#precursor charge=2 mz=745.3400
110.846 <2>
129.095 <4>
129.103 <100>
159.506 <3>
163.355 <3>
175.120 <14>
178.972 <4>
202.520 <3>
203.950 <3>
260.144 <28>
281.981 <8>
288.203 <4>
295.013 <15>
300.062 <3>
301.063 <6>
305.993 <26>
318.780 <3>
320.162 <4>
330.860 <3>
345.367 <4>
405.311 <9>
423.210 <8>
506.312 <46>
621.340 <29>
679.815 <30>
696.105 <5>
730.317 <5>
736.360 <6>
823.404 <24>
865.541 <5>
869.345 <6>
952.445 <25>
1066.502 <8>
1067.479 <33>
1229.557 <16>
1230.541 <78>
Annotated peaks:
175.120	y_1
288.203	y_2
506.312	y_4
621.340	y_5
736.360	y_6
823.404	y_7
952.445	y_8
1067.479	y_9
1230.541	y_10
679.815	y_11^2+
260.144	b_2
423.210	b_3
869.345	b_7
Call: MKYDESDN[Deamidated]AFIR
Assignment confidence: very high, 99%
Alternative assignments: none
Explained intensity: 58%; Bonds covered: 10 of 11; Source protein: Mitochondrial import inner membrane translocase subunit TIM44 (TIMM44, O43615); Taxon: Homo sapiens

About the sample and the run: The specimen is from Homo sapiens. Protease: trypsin. Fragmentation | HCD.